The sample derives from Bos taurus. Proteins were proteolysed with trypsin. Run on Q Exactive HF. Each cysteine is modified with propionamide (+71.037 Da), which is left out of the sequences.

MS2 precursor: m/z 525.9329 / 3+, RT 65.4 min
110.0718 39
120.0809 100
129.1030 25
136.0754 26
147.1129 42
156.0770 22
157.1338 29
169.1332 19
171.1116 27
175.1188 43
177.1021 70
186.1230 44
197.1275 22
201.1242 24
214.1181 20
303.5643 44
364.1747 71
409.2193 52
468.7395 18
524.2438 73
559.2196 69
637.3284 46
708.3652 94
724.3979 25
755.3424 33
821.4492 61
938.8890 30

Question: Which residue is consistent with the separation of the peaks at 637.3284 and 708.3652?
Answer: The gap comes to 71.0368. The residue that fits is alanine (A), residue mass 71.0371.

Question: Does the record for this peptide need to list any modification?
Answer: None to report.

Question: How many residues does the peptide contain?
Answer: Length: 14 residues.

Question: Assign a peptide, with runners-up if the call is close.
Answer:
  TPADCPVIAIDSFR | 0.99

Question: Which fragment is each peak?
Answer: 120.08 -> F immonium, 169.13 -> PV-CO internal, 171.11 -> a2, 175.12 -> y1, 197.13 -> PV internal, 409.22 -> y3, 524.24 -> y4, 559.22 -> b5, 637.33 -> y5, 708.37 -> y6, 755.34 -> b7, 821.45 -> y7

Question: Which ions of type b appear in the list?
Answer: b5 and b7.

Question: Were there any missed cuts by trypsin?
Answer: Missed sites: 0.